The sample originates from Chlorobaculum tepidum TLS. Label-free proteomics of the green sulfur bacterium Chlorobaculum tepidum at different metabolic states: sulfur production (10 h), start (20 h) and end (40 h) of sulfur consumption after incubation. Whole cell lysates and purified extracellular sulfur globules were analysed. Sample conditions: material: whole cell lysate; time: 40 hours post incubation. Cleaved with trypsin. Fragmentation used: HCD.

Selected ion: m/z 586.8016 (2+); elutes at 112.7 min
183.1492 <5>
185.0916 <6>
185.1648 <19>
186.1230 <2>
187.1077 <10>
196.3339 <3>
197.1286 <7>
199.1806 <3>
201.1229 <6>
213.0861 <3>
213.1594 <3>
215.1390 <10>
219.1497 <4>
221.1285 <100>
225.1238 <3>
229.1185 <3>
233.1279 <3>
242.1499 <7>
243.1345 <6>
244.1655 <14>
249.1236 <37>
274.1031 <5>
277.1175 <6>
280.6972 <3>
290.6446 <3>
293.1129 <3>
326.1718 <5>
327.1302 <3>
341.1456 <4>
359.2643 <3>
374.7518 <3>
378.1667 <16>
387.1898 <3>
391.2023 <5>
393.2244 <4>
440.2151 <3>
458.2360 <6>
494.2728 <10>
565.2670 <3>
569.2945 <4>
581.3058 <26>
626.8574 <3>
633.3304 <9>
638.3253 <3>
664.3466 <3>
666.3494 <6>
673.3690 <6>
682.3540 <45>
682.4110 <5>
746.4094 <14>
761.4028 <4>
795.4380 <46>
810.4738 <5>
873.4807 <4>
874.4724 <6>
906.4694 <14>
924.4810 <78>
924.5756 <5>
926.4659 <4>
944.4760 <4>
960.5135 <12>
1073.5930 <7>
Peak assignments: y3 +AFR = 393.2244 | y4 +T = 494.2728 | y5 +S = 581.3058 | y6 +T = 682.3540 | y7 +L = 795.4380 | y8 +E = 924.4810 | b2 +TF = 249.1236 | b3 +E = 378.1667 | y6-18 = 664.3466 | y8-18 = 906.4694 | a2 = 221.1285 | int. LT-18 = 197.1286 | int. LT = 215.1390 | int. EL-18 = 225.1238 | int. EL = 243.1345 | int. FE = 277.1175
Peptide: TFELTSTAFR (prob. 99%)
Formula: C53H81N13O17 | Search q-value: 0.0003 | Protein match: YbhB/YbcL family Raf kinase inhibitor-like protein (CT0600, Q8KET2) | Protein's organism: Chlorobaculum tepidum | Termini: one end was not made by the enzyme